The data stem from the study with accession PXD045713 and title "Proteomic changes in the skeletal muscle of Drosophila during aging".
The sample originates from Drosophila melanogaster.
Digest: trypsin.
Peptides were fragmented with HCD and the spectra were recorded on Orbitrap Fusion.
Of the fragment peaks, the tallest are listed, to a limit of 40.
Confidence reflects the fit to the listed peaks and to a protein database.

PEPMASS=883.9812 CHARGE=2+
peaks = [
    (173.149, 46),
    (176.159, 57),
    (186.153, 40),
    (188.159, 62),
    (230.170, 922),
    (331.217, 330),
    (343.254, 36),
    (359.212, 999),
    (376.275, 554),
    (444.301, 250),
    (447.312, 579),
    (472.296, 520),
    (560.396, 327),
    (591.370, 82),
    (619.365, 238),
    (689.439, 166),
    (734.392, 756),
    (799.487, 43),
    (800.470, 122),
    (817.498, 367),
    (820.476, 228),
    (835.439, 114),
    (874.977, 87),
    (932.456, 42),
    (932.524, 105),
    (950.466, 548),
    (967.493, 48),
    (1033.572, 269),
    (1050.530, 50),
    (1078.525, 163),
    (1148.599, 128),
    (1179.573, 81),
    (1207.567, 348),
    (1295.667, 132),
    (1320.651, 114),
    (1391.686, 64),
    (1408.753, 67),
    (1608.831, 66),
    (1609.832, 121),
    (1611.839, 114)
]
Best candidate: [+229.1629]-EIFDTDQEIAK[+229.1629]
Match confidence: confident
Calculated mass: 1765.9504 Da
Bonds covered: 10 of 10
Organism: Drosophila melanogaster
Precursor neutral mass: 1765.948 Da
Residues whose order the peaks leave open: none
Peak assignments:
359.212 b1
230.170 cleaved tag
734.392 b4
447.312 y2
376.275 y1
950.466 b6
472.296 b2
817.498 y5
1207.567 b8
331.217 a1
560.396 y3
1033.572 y7
444.301 a2
619.365 b3
689.439 y4
1078.525 b7
1295.667 y9
1148.599 y8
800.470 y5-NH3
835.439 b5
1320.651 b9
932.524 y6
874.977 precursor-H2O^2
591.370 a3
1179.573 a8
1408.753 y10
1391.686 b10
1050.530 a7
799.487 y5-H2O
932.456 b6-H2O